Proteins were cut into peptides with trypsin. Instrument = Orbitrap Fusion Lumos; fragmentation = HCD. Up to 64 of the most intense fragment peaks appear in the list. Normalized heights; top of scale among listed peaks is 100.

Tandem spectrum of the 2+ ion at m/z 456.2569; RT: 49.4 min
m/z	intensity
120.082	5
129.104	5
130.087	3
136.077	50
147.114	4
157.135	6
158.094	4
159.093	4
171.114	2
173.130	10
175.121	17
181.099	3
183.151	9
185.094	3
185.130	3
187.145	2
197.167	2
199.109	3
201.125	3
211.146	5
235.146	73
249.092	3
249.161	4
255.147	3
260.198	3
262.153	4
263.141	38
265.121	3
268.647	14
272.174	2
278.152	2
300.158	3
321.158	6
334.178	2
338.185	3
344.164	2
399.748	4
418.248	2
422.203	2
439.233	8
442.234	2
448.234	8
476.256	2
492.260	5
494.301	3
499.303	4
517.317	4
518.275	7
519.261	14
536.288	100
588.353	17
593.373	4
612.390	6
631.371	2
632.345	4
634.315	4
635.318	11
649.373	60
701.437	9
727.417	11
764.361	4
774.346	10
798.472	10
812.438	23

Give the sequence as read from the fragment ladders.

For precursor m/z 456.2569 and charge 2+: neutral mass 910.499 Da.

y series, C-terminal residue first, counted from water plus a proton (19.018):
y1 175.121: +156.103 = R
y2 338.185: +163.064 = Y
y3 439.233: +101.048 = T
y4 536.288: +97.055 = P
y5 649.373: +113.085 = L/I
y6 812.438: +163.065 = Y
Step from the last y ion to MH+: 99.07 = V

The match is VYLPTYR (calculated mass 910.491 Da). The mass differences alone cannot distinguish L from I.

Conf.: secure
Marked peaks:
536.288 → y4
235.146 → a2
649.373 → y5
136.077 → immonium Y
263.141 → b2
812.438 → y6
175.121 → y1
268.647 → y4^2+
519.261 → y4-17
183.151 → internal-LP-28
439.233 → y3
518.275 → y4-18
321.158 → y2-17
211.146 → internal-LP
632.345 → y5-17
158.094 → y1-17
265.121 → internal-TY
338.185 → y2
199.109 → internal-PT
181.099 → internal-PT-18
422.203 → y3-17
171.114 → internal-PT-28